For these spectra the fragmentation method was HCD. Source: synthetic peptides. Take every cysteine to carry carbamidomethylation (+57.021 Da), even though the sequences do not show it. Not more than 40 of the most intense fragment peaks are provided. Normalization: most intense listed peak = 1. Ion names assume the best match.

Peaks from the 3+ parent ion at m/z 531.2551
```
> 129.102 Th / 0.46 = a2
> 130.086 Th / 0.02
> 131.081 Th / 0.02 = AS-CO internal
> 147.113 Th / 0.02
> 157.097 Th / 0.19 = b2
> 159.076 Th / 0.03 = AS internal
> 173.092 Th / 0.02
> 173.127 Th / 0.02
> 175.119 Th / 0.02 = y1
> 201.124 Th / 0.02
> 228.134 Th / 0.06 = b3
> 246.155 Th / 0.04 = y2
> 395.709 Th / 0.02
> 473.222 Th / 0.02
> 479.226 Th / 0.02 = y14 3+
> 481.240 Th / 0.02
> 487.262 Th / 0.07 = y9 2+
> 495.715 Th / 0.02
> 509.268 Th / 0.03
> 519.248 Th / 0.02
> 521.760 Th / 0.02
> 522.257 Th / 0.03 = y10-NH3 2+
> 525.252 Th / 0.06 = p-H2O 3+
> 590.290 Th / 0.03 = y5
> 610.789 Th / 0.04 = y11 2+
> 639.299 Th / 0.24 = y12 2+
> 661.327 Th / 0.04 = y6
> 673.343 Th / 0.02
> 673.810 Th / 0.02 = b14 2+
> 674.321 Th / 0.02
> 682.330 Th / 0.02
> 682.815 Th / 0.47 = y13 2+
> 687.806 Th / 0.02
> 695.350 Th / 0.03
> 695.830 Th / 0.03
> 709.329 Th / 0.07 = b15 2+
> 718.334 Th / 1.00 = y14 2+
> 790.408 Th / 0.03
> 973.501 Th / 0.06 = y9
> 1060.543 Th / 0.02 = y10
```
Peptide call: GVASGCSPSKASQEAR - 99%
Molecular formula: C62H106N22O25S | Monoisotopic mass: 1590.7420 Da | Error: +0.9 ppm | Order not shown by the fragments: G1-V2, P8-K10, S12-E14